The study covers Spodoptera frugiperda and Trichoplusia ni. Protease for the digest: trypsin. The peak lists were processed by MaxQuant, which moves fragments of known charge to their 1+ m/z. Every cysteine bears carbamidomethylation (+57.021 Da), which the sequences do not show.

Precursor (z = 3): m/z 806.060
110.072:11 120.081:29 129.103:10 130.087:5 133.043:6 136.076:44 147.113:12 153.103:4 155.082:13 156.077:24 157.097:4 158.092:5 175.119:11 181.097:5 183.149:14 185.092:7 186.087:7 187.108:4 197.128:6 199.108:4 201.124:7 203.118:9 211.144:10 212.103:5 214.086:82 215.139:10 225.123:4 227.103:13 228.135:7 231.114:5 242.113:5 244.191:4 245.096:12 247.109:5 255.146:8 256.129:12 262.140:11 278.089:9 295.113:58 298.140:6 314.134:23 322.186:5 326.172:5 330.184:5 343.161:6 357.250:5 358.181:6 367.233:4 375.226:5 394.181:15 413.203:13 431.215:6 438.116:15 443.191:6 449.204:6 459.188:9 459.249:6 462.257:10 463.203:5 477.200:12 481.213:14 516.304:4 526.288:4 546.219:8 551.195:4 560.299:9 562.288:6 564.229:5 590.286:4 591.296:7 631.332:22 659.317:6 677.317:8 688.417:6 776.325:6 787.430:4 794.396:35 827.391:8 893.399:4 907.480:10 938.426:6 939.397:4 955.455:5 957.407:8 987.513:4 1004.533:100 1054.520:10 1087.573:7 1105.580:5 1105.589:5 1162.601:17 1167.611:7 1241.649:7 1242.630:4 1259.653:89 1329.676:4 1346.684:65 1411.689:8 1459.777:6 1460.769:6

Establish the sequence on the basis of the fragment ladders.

Precursor: m/z 806.060; charge: 3+; neutral mass: 2415.158 Da.

y series, C-terminal end first, starting from the mass of water plus a proton (19.018):
y1 175.119: +156.101 = R
y2 322.186: +147.067 = F
y3 459.249: +137.063 = H
y4 560.299: +101.050 = T
y5 631.332: +71.033 = A
y6 794.396: +163.064 = Y
y7 907.480: +113.084 = L/I
y8 1004.533: +97.053 = P
y9 1105.580: +101.047 = T
y10 1162.601: +57.021 = G
y11 1259.653: +97.052 = P
y12 1346.684: +87.031 = S
y13 1459.777: +113.093 = L/I
Subtracting the last y ion from MH+: 956.39 = a gap, not read here

b ions, from the N-terminus, starting at a proton (1.007):
b2 295.113: +294.106 = possibly F + M(+15.99), or M + Y
b3 394.181: +99.068 = V
b4 481.213: +87.032 = S
b? 957.407: +476.194 = a gap, not read here

Sequence with mass gaps: [294.106 Da]VS[476.194 Da]LSPGTPLYATHFR. Leu and Ile weigh the same, so both are written L.

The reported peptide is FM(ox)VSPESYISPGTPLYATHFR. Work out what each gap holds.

FM(ox) weighs 294.104, for the gap of 294.106.
PESY weighs 476.191, for the gap of 476.194.
Calculated mass 2415.157 Da; observed 2415.158 Da.

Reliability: near certain, 99%
Ions assigned: 1004.533 = y8, 1259.653 = y11, 1346.684 = y12, 295.113 = b2, 136.076 = imm. Y, 794.396 = y6, 120.081 = imm. F, 314.134 = internal-SPE, 631.332 = y5, 1162.601 = y10, 394.181 = b3, 481.213 = b4, 183.149 = internal-PL-CO, 227.103 = internal-PE, 413.203 = internal-VSPE, 155.082 = internal-PG, 256.129 = internal-PGT, 477.200 = internal-PESY, 175.119 = y1, 110.072 = imm. H, 907.480 = y7, 211.144 = internal-PL, 560.299 = y4, 677.317 = internal-PESYIS, 957.407 = b8, 1087.573 = y9-H2O, 185.092 = internal-SP, 201.124 = internal-IS, 1241.649 = y11-H2O, 776.325 = b7-H2O, 343.161 = internal-SPGT, 1460.769 = y13 M+1, 459.249 = y3, 1459.777 = y13, 231.114 = b2-CH4SO, 158.092 = y1-NH3, 330.184 = b3-CH4SO, 322.186 = y2, 1105.580 = y9, 247.109 = internal-M(ox)V, 181.097 = internal-TP-H2O, 242.113 = internal-SPG, 463.203 = b4-H2O, 199.108 = internal-TP, 893.399 = b8-CH4SO, 939.397 = b8-H2O, 1242.630 = y11-NH3, 1329.676 = y12-NH3, 157.097 = internal-SP-CO, 590.286 = internal-PESYI, 987.513 = y8-NH3, 187.108 = internal-VS